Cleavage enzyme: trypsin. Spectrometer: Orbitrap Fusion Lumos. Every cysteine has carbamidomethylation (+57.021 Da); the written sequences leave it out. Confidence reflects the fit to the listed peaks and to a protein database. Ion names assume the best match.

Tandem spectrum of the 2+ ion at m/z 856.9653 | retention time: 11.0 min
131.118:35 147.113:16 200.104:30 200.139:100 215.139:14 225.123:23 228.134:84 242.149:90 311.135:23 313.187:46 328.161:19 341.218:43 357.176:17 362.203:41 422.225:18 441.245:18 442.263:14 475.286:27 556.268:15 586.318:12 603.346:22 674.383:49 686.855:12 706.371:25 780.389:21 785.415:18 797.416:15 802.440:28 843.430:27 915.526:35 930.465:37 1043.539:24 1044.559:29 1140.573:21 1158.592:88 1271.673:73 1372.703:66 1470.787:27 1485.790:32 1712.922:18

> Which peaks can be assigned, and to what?
m/z 147.11: y1 +K
m/z 422.23: y4 +SST
m/z 706.37: y7 +NGL
m/z 843.43: y8 +H
m/z 930.47: y9 +S
m/z 1043.54: y10 +L
m/z 1372.70: y13 +TLD
m/z 686.86: y13++
m/z 1485.79: y14 +I
m/z 228.13: b2 +NL
m/z 341.22: b3 +I
m/z 442.26: b4 +T
m/z 200.14: a2
m/z 1712.92: parent
m/z 215.14: IT internal

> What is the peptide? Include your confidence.
NLITLDLSHNGLSSTK (firm)

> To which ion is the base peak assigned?
That's a2 at m/z 200.139, in other words the first 2 residues (NL), charge 1+, minus CO.

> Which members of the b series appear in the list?
b2, b3 and b4.

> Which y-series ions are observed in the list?
y1, y4, y7, y8, y9, y10, y13 and y14.

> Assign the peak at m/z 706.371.
m/z 706.371: y7, the last 7 residues (NGLSSTK), charge 1+.